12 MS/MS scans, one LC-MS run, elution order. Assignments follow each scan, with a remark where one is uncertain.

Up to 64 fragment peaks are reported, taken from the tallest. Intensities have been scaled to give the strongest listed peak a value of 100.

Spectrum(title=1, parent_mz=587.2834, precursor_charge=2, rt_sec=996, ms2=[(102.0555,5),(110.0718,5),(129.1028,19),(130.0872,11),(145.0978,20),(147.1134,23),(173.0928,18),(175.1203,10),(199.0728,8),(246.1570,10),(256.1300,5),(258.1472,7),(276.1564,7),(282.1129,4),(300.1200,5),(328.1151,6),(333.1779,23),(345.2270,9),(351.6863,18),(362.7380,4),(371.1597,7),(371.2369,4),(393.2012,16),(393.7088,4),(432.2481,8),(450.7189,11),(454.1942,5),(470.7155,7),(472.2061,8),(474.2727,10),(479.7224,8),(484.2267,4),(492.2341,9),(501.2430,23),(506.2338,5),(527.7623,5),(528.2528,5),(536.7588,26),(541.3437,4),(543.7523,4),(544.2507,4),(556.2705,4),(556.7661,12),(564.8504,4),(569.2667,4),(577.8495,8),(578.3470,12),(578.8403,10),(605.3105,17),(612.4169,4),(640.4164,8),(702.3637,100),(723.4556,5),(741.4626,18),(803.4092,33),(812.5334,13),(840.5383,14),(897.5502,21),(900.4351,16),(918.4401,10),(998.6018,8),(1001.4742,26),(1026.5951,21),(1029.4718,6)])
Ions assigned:
175.12 → y(1) +R
246.16 → y(2) +A
345.23 → y(3) +V
474.27 → y(4) +E
605.31 → y(5) +M
702.36 → y(6) +P
351.69 → y(6)++
803.41 → y(7) +T
918.44 → y(8) +D
1001.47 → y(9) +T(-18.01)
501.24 → y(9)++
536.76 → y(10)++ +A
173.09 → b(2) +TA
256.13 → b(3) +T(-18.01)
371.16 → b(4) +D
472.21 → b(5) +T
569.27 → b(6) +P
393.20 → y(7)-H2O++
900.44 → y(8)-H2O
450.72 → y(8)-H2O++
492.23 → y(9)-H2O++
527.76 → y(10)-H2O++
528.25 → y(10)-NH3++
454.19 → b(5)-H2O
145.10 → a(2)
199.07 → T(-18.01)D internal
300.12 → T(-18.01)DT internal
102.06 → imm(E)
Interpretation: TAT(-18.01)DTPMEVAR
Estimated confidence: weak
Other possibilities: TATD(-18.01)TPMEVAR, weak
These differ only in where the modification sits.

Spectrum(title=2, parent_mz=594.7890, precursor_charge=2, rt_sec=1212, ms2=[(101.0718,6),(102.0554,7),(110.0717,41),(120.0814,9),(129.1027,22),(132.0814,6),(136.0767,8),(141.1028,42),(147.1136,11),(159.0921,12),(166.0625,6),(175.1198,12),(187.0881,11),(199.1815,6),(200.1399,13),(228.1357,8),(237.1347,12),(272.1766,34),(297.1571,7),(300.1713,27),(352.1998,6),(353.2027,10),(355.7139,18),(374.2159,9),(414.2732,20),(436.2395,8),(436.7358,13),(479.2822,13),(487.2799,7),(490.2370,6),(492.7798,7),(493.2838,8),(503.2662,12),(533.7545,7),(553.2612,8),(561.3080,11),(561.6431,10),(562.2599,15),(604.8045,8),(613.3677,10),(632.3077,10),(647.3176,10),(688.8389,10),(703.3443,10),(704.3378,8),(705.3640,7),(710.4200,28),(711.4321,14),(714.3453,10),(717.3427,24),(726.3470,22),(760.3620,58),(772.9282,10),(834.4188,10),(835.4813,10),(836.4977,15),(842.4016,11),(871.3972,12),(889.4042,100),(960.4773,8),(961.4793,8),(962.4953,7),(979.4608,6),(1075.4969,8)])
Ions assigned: none
Interpretation: none found

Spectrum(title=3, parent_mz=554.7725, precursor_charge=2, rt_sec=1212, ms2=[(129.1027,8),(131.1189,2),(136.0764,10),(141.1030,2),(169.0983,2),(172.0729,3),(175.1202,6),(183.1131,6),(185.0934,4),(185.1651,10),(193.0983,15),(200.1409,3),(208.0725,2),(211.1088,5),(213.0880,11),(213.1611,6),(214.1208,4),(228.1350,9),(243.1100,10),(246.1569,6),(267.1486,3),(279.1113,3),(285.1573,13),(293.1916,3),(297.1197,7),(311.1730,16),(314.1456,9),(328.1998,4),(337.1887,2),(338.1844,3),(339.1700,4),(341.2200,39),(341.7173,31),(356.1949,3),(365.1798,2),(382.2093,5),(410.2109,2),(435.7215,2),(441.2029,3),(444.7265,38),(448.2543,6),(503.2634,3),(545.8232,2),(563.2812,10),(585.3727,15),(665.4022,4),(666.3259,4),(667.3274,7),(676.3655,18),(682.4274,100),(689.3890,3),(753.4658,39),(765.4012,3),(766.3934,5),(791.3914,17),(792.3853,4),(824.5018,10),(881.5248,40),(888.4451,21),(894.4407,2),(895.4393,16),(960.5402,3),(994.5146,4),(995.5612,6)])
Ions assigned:
175.12 → y(1) +R
246.16 → y(2) +A
448.25 → y(4) +TT
563.28 → y(5) +D
676.37 → y(6) +L
791.39 → y(7) +D
888.45 → y(8) +P
444.73 → y(8)++
435.72 → y(8)-H2O++
193.10 → a(2)
441.20 → PDLD internal
136.08 → imm(Y)
Interpretation: GYPDLDTTAR
Estimated confidence: very strong
Other possibilities: none in contention
Modifications: none | Elemental formula: C47H73N13O18 | From protein: Tryptophan synthase alpha chain (trpA, A0A1M6HGU6) | Protein positions: 28-37 | Order taken from the database: G1-Y2

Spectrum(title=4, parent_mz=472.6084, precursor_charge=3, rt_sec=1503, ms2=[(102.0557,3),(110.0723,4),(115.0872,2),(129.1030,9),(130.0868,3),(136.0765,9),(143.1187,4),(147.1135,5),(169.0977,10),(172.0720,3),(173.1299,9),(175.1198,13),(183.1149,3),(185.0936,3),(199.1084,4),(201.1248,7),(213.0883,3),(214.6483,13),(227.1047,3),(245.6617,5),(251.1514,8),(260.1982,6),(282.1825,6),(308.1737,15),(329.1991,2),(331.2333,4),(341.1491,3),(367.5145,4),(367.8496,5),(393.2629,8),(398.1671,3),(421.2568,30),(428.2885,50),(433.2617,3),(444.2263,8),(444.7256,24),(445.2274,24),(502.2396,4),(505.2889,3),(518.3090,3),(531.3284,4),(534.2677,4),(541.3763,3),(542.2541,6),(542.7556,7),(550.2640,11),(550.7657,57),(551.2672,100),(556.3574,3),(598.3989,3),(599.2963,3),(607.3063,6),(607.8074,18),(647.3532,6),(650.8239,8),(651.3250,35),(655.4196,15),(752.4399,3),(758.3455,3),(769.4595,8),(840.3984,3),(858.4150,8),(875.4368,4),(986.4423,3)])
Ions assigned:
147.11 → y(1) +K
260.20 → y(2) +L
331.23 → y(3) +A
428.29 → y(4) +P
214.65 → y(4)++
541.38 → y(5) +I
598.40 → y(6) +G
655.42 → y(7) +G
769.46 → y(8) +N
251.15 → b(2) +LH
308.17 → b(3) +G
421.26 → b(4) +I
518.31 → b(5) +P
647.35 → b(6) +E
875.44 → b(9) +NGG
129.10 → y(1)-H2O
130.09 → y(1)-NH3
752.44 → y(8)-NH3
858.42 → b(9)-NH3
393.26 → a(4)
282.18 → IPA internal
341.15 → PEN internal
398.17 → PENG internal
102.06 → imm(E)
110.07 → imm(H)
Interpretation: LHGIPENGGIPALK
Estimated confidence: very strong
Other possibilities: none in contention
Modifications: none | Elemental formula: C64H106N18O18 | From protein: Cytosolic protein (GFC01_06780, A0A6N7IPJ2) | Protein positions: 66-79 | Order taken from the database: L1-H2

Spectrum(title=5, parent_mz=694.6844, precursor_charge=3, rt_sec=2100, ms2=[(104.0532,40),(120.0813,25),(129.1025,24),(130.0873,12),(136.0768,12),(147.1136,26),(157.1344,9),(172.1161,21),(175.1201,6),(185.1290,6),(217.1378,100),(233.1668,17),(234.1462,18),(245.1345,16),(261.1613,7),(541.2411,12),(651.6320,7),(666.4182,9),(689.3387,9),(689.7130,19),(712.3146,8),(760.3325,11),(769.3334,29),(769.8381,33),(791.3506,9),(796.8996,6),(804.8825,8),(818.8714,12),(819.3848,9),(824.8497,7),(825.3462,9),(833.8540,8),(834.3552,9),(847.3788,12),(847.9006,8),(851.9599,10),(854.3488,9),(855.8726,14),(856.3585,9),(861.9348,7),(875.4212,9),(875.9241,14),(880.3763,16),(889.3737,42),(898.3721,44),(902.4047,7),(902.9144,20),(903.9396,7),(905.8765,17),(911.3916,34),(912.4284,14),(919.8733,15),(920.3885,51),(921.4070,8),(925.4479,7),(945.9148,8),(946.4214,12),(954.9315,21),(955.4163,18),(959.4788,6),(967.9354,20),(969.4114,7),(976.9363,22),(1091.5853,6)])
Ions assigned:
147.11 → y(1) +K
234.15 → y(2) +S
796.90 → y(14)++
261.16 → b(2) +FL
541.24 → b(9)++
769.33 → b(13)++
818.87 → b(14)++ +V
875.42 → b(15)++ +L
129.10 → y(1)-H2O
130.09 → y(1)-NH3
902.91 → y(16)-NH3++
959.48 → y(17)-NH3++
760.33 → b(13)-H2O++
233.17 → a(2)
104.05 → imm(M)
120.08 → imm(F)
769.84 → b(13)++ isotope
875.92 → b(15)++ isotope
Interpretation: FLQTSHISEIMPDVLVSK and a calcium ion in place of two protons (+37.947 Da), position not fixed by the fragments
Estimated confidence: weak
Other possibilities: none in contention

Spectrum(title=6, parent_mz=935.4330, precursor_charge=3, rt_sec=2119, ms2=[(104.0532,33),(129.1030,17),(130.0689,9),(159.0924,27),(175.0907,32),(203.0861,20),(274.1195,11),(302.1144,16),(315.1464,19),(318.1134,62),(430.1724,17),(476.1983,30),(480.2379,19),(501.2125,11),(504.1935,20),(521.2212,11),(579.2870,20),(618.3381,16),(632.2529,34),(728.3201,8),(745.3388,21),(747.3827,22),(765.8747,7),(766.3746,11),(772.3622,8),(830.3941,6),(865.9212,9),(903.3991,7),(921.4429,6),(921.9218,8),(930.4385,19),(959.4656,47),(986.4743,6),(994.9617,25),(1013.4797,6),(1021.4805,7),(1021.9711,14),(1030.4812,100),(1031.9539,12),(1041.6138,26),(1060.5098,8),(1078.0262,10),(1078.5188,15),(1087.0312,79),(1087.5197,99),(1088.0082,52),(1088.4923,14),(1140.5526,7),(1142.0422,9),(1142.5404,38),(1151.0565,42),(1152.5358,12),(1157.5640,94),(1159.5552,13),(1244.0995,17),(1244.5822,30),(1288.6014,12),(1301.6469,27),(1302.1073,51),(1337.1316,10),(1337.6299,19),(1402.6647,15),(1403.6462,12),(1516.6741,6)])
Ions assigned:
959.47 → y(7)
480.24 → y(7)++
1060.51 → y(8) +T
1157.56 → y(9) +P
579.29 → y(9)++
1288.60 → y(10) +M
1402.66 → y(11) +N
765.87 → y(12)++ +K
830.39 → y(13)++ +E
865.92 → y(14)++ +A
930.44 → y(15)++ +E
994.96 → y(16)++ +E
1030.48 → y(17)++ +A
1087.03 → y(18)++ +I
1151.06 → y(19)++ +Q
1244.10 → y(20)++ +W
1337.13 → y(22)++ +AD
203.09 → b(2) +MA
318.11 → b(3) +D
504.19 → b(4) +W
632.25 → b(5) +Q
745.34 → b(6) +I
1516.67 → b(13)
772.36 → y(5)-NH3
1140.55 → y(9)-NH3
921.44 → y(15)-H2O++
921.92 → y(15)-NH3++
1021.48 → y(17)-H2O++
1021.97 → y(17)-NH3++
1078.03 → y(18)-H2O++
1078.52 → y(18)-NH3++
1142.04 → y(19)-H2O++
1142.54 → y(19)-NH3++
728.32 → b(6)-NH3
175.09 → a(2)
476.20 → a(4)
274.12 → DW-CO internal
302.11 → DW internal
315.15 → WQ internal
430.17 → DWQ internal
501.21 → ADWQ internal
104.05 → imm(M)
159.09 → imm(W)
766.37 → y(12)++ isotope
1337.63 → y(22)++ isotope
Interpretation: MADWQIAEEAEKNMPTP(+15.99)GE(+14.02)WRER
Estimated confidence: weak
Other possibilities: MADWQIAEEAEKNMPTPGE(+14.02)W(+15.99)RER, very weak
These differ only in where the modification sits.
From protein: Formate--tetrahydrofolate ligase (fhs, A0A1M6DXT7) | Protein positions: 8-30

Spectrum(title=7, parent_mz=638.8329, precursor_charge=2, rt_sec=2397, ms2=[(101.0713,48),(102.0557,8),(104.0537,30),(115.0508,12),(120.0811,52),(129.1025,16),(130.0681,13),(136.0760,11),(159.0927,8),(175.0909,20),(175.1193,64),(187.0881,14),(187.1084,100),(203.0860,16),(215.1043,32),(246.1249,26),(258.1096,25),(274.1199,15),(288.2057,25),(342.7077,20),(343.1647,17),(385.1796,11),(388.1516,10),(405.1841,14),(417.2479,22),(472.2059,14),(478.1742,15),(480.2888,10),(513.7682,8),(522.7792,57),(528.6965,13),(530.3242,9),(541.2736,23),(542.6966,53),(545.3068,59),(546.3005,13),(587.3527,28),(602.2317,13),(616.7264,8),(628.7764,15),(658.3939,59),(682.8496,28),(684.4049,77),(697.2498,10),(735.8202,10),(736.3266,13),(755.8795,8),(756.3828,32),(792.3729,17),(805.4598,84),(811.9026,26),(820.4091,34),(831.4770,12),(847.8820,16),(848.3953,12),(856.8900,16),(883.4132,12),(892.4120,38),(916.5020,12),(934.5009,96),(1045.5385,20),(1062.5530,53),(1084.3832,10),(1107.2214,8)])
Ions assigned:
545.31 → y(4)
658.39 → y(5) +L
805.46 → y(6) +F
934.50 → y(7) +E
1062.55 → y(8) +Q
215.10 → b(2) +DV
343.16 → b(3) +Q
472.21 → b(4) +E
916.50 → y(7)-H2O
1045.54 → y(8)-NH3
522.78 → y(8)-H2O++
187.11 → a(2)
101.07 → imm(Q)
102.06 → imm(E)
120.08 → imm(F)
Interpretation: DVQEFLREIQ
Estimated confidence: very strong
Other possibilities: none in contention
Modifications: none | Elemental formula: C56H89N15O19 | From protein: Transcriptional repressor NrdR (nrdR, A0A6N7ITB4) | Protein positions: 136-145 | Order taken from the database: D1-V2, R7-Q10

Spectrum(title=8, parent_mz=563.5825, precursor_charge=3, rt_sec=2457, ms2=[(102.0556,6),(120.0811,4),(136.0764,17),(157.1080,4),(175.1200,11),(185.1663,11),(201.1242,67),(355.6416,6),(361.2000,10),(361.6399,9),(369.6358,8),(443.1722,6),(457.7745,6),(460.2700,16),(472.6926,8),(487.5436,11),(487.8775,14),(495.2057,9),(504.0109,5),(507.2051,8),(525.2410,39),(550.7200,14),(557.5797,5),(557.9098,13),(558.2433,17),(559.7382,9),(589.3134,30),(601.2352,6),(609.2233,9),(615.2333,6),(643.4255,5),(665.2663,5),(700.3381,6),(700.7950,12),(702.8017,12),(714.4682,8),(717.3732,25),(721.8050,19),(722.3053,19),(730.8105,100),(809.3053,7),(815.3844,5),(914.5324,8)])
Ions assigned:
175.12 → y(1) +R
361.20 → y(2) +W
460.27 → y(3) +V
589.31 → y(4) +E
717.37 → y(5) +Q
559.74 → y(8)++ +E(+37.95)AY
730.81 → y(12)++
487.54 → y(12)+++
525.24 → y(13)+++ +L
809.31 → b(8)
157.11 → y(1)-H2O
721.81 → y(12)-H2O++
722.31 → y(12)-NH3++
201.12 → a(2)
557.58 → precursor-H2O+++
557.91 → precursor-NH3+++
102.06 → imm(E)
136.08 → imm(Y)
487.88 → y(12)+++ isotope
558.24 → precursor-NH3+++ isotope
Interpretation: DLGGVEEAYQEVWR and a calcium ion in place of two protons (+37.947 Da), position not fixed by the fragments
Estimated confidence: strong
Other possibilities: none in contention
From protein: Phosphoribosylaminoimidazole-succinocarboxamide synthase (purC, A0A1M6IVI9) | Protein positions: 217-230

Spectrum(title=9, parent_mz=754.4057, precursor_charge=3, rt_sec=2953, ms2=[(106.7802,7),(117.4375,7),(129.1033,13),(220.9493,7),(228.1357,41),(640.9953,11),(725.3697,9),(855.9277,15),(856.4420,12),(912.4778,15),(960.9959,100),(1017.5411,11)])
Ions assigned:
855.93 → y(15)++
912.48 → y(16)++ +I
961.00 → y(17)++ +P
1017.54 → y(18)++ +I
228.14 → b(2) +LN
Interpretation: LNIPIEQFGELALQSTNPVR with a sodium ion in place of a proton (+21.982 Da); the site is not settled
Estimated confidence: weak
Other possibilities: none in contention

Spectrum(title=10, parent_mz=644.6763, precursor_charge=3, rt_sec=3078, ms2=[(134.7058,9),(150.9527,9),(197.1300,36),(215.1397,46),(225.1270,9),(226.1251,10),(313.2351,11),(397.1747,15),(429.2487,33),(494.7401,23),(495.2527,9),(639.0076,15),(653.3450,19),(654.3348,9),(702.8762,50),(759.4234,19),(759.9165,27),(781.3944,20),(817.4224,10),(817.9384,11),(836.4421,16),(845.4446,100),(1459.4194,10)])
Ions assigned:
429.25 → y(4)
653.35 → y(12)++
702.88 → y(13)++ +V
759.42 → y(14)++ +I
845.44 → y(16)++ +GD
836.44 → y(16)-H2O++
225.13 → b(2)-H2O
397.17 → b(4)-H2O
215.14 → a(2)
639.01 → precursor-NH3+++
Interpretation: ELGDIVLIDVVEGIPQGK, carrying a calcium ion in place of two protons (+37.947 Da) at an undetermined site
Estimated confidence: weak
Other possibilities: none in contention

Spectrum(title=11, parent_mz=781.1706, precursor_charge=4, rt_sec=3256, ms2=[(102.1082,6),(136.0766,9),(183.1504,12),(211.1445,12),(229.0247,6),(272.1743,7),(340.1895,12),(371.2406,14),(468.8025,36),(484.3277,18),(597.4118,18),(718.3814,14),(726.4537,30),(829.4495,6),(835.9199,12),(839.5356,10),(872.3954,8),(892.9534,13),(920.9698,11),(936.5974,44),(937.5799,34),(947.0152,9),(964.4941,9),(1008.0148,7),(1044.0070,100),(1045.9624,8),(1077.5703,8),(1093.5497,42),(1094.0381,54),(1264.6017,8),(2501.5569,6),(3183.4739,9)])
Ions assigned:
272.17 → y(2) +PR
371.24 → y(3) +V
484.33 → y(4) +I
597.41 → y(5) +L
726.45 → y(6) +E
839.54 → y(7) +L
936.60 → y(8) +P
468.80 → y(8)++
835.92 → b(15)++
920.97 → b(17)++ +LG
1044.01 → b(19)++ +MD
1093.55 → b(20)++ +V
183.15 → PL-CO internal
211.14 → PL internal
340.19 → PLE internal
Interpretation: GAERVDDD(+14.02)AVLMREVLGMDVPLELIVPR
Estimated confidence: very weak
Other possibilities: GAERVD(+14.02)DDAVLMREVLGMDVPLELIVPR, very weak; GAERVDD(+14.02)DAVLMREVLGMDVPLELIVPR, very weak
These differ only in where the modification sits.

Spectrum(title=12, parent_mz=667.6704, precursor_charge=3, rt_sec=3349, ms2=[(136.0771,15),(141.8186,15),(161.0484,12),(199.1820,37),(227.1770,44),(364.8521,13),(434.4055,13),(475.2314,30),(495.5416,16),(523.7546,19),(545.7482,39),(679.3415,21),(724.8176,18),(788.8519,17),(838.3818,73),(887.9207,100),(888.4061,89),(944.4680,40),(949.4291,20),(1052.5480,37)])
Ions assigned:
679.34 → y(5)
1052.55 → y(8) +PYI
788.85 → y(12)++
838.38 → y(13)++ +V
887.92 → y(14)++ +V
944.47 → y(15)++ +L
227.18 → b(2) +LL
199.18 → a(2)
136.08 → imm(Y)
Interpretation: LLVVEELDPYIEEFVR + a calcium ion in place of two protons (+37.947 Da) (site open)
Estimated confidence: weak
Other possibilities: none in contention

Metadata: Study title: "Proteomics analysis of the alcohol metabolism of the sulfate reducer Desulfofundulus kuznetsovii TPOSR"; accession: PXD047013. Sample source (organism): Desulfofundulus sp. TPOSR. Experimental condition: strain: TPOSR (DSM 110707); genome: GCF_011393055.1; material: cells; treatment: lactate (20 mM) as electron donor; time: mid-exponential phase. Enzyme: trypsin. These are HCD spectra acquired on Orbitrap Exploris 480.